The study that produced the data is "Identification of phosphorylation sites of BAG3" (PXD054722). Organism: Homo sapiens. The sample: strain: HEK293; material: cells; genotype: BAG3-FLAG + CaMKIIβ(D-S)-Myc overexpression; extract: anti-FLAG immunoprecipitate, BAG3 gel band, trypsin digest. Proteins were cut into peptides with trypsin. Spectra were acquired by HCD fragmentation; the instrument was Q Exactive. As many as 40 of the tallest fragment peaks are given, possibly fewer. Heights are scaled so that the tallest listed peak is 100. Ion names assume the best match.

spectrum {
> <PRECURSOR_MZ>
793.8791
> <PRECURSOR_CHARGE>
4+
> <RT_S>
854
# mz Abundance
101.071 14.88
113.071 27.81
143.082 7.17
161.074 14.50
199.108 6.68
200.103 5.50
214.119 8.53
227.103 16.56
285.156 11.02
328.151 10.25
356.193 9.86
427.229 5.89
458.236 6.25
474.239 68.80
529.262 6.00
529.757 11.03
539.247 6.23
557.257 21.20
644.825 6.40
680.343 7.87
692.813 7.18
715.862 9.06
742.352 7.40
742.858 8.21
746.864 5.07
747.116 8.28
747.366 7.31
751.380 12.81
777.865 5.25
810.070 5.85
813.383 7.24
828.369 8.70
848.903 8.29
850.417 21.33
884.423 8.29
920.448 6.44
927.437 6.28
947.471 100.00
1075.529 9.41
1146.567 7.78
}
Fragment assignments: 458.236 [y4], 850.417 [y8], 947.471 [y9 +P], 474.239 [y9(2+)], 1075.529 [y10 +Q], 1146.567 [y11 +A], 644.825 [y13(2+) +AA], 680.343 [y14(2+) +A], 715.862 [y15(2+) +A], 751.380 [y16(2+) +A], 810.070 [y24(3+)], 746.864 [y29(4+)], 529.262 [y10-18(2+)], 529.757 [y10-17(2+)], 161.074 [a2], 143.082 [AA internal], 199.108 [PE-28 internal], 200.103 [AQ internal], 214.119 [AAA internal], 227.103 [PE internal], 285.156 [GQV internal], 328.151 [PET internal], 356.193 [GQVA internal], 557.257 [PETTQ internal], 101.071 [Q immonium], 747.116 [y29(4+) M+1], 747.366 [y29(4+) M+2]
Best hit: GMPETTQPDKQC[Propionamide]GQVAAAAAAQPPASHGPER [unlikely, 30%]